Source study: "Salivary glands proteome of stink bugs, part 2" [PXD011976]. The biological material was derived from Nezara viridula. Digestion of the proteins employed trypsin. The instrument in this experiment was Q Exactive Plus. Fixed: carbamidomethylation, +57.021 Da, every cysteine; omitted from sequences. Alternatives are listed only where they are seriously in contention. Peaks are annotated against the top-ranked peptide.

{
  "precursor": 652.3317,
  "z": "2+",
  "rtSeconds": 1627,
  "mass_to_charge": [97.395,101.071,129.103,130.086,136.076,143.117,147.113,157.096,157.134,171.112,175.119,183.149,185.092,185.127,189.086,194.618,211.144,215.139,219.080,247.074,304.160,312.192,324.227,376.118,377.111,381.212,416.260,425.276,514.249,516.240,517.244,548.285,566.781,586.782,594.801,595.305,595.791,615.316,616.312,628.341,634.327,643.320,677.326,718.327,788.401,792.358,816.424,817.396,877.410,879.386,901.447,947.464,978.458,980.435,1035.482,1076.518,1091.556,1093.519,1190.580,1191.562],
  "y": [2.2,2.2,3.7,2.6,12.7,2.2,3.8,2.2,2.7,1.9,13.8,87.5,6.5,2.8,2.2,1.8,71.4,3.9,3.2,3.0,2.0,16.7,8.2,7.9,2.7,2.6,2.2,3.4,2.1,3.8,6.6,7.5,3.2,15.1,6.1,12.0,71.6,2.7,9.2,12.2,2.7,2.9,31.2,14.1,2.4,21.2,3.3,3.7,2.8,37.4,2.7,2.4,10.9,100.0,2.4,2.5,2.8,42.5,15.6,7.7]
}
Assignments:
175.119  y1 +R
304.160  y2 +E
548.285  y4 +MI
677.326  y5 +E
792.358  y6 +N(+0.98)
879.386  y7 +S
980.435  y8 +T
1093.519  y9 +I
1190.580  y10 +P
595.791  y10(2+)
211.144  b2 +IP
324.227  b3 +I
425.276  b4 +T
586.782  y10-H2O(2+)
183.149  a2
643.320  precursor-H2O(2+)
189.086  internal TS
215.139  internal IT
312.192  internal PIT
376.118  internal N(+0.98)EM
514.249  internal PITSN(+0.98)
Best hit: IPITSN(+0.98)EMIER
How sure: very high
Molecular formula: C55H94N14O20S
Calculated mass: 1302.6490 Da
Explained intensity: 76%
Backbone bonds with an ion: 9 of 10
Precursor neutral mass: 1302.649 Da
Order not shown by the fragments: M8-I9